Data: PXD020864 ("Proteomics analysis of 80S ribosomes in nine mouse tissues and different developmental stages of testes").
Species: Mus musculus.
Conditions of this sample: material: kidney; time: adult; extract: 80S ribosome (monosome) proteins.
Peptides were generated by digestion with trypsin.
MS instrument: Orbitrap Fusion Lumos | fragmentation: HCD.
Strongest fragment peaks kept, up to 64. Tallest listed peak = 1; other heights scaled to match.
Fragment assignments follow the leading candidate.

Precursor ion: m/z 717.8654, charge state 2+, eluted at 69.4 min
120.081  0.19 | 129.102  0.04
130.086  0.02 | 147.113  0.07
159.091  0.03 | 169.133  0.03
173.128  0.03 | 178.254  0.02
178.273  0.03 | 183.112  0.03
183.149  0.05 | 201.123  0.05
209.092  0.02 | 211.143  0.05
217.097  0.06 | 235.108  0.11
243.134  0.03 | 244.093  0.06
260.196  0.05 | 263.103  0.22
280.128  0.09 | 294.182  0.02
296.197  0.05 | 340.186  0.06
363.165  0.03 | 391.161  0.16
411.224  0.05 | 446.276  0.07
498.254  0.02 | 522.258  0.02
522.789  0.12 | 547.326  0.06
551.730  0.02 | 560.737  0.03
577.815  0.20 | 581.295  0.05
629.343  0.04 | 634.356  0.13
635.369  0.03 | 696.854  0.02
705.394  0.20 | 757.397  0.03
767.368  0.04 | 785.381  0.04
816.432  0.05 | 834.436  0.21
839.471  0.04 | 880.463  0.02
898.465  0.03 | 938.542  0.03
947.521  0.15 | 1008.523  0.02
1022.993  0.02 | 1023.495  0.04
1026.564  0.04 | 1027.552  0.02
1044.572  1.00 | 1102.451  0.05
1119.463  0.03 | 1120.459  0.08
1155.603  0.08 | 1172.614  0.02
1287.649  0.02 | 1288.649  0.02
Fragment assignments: 147.11 is y1 +K, 260.20 is y2 +L, 446.28 is y3 +W, 547.33 is y4 +T, 634.36 is y5 +S, 705.39 is y6 +A, 834.44 is y7 +E, 947.52 is y8 +L, 1044.57 is y9 +P, 522.79 is y9++, 1287.65 is y11 +DQ, 263.10 is b2 +FD, 391.16 is b3 +Q, 129.10 is y1-H2O, 130.09 is y1-NH3, 816.43 is y7-H2O, 1026.56 is y9-H2O, 1027.55 is y9-NH3, 1155.60 is y10-NH3, 577.82 is y10-H2O++, 235.11 is a2, 363.17 is a3, 183.15 is int(PL-CO), 211.14 is int(PL), 243.13 is int(LE), 244.09 is int(DQ), 340.19 is int(PLE), 411.22 is int(PLEA), 498.25 is int(PLEAS), 120.08 is imm(F), 159.09 is imm(W), 1288.65 is y11 iso1
Top candidate: FDQPLEASTWLK (99%)
Mods: none
Formula: C67H99N15O20
Theoretical neutral mass: 1433.7191 Da
Error: -2.0 ppm
Protein's organism: Mus musculus
Neutral mass: 1433.716 Da